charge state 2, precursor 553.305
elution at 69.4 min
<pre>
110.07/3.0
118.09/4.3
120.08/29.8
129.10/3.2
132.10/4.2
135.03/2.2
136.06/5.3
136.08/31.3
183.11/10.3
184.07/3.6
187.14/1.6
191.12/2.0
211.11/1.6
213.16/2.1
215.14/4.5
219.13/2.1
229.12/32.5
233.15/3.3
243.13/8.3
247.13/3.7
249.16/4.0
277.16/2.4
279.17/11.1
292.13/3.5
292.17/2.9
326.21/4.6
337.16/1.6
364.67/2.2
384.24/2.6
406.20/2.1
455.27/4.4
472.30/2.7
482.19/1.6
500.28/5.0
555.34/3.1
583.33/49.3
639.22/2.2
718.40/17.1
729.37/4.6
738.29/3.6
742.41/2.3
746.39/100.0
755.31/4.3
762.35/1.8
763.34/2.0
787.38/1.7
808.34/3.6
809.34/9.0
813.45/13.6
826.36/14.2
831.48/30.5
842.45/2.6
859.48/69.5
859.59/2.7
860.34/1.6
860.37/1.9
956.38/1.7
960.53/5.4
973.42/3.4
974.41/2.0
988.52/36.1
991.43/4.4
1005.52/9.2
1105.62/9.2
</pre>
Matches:
1) RINAQYLEV (confidence 0.99)
Modifications: none; Elemental formula: C49H80N14O15; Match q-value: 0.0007; Protein: HAUS augmin-like complex subunit 4 (HAUS4, Q9H6D7); Position in protein: 262-270; Organism: Homo sapiens
Annotation: y1 118.09, imm. Y 136.08, internal LE-CO 215.14, b4-H2O++ 219.13, y2-H2O 229.12, internal LE 243.13, y2 247.13, internal YL-CO 249.16, internal YL 277.16, internal QY 292.13, b5++ 292.17, b3 384.24, internal YLE 406.20, b4 455.27, a5 555.34, b5 583.33, a6 718.40, b6-NH3 729.37, b6 746.39, a7 831.48, b7-NH3 842.45, b7 859.48, a8 960.53, b8 988.52

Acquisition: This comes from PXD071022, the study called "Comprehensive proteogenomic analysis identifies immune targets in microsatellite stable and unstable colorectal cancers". The sample was prepared from Homo sapiens. No protease step here; the peptides were measured undigested. Recorded on Orbitrap Ascend.